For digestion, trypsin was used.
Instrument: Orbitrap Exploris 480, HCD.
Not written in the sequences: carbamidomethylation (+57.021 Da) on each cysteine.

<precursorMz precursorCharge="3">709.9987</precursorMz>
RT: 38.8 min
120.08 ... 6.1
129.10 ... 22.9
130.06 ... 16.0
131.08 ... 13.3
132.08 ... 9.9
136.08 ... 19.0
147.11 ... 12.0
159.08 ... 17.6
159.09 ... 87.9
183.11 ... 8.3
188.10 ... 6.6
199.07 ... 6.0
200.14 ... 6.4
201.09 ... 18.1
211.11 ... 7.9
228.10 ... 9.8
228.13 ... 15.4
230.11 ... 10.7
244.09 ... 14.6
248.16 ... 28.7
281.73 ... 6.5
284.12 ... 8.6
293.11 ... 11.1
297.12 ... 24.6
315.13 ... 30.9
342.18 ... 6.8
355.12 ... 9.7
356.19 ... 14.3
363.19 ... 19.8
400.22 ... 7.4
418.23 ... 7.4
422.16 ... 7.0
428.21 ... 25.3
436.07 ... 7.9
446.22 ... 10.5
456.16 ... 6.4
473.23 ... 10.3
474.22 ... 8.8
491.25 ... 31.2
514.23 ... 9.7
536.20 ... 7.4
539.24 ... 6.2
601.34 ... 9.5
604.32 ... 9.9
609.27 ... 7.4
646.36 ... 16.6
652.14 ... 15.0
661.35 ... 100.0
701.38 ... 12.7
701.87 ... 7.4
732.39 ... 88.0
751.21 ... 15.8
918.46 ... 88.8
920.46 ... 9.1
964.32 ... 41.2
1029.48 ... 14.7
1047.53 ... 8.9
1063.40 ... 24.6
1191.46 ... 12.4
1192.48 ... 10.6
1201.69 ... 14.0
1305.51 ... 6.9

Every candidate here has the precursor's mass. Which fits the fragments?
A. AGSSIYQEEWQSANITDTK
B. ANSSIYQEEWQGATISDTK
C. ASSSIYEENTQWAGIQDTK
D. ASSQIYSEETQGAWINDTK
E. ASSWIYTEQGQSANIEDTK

Pick C, ASSSIYEENTQWAGIQDTK.

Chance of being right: 99%
Interpreted peaks: 129.10 y1-H2O, 131.08 a2, 136.08 imm(Y), 147.11 y1, 159.08 b2, 159.09 imm(W), 228.10 b3-H2O, 244.09 EN internal, 248.16 y2, 293.11 YE internal, 315.13 b4-H2O, 363.19 y3, 418.23 a5, 428.21 b5-H2O, 446.22 b5, 473.23 y4-H2O, 474.22 y4-NH3, 491.25 y4, 536.20 YEEN internal, 604.32 y5, 661.35 y6, 732.39 y7, 918.46 y8, 1029.48 y9-NH3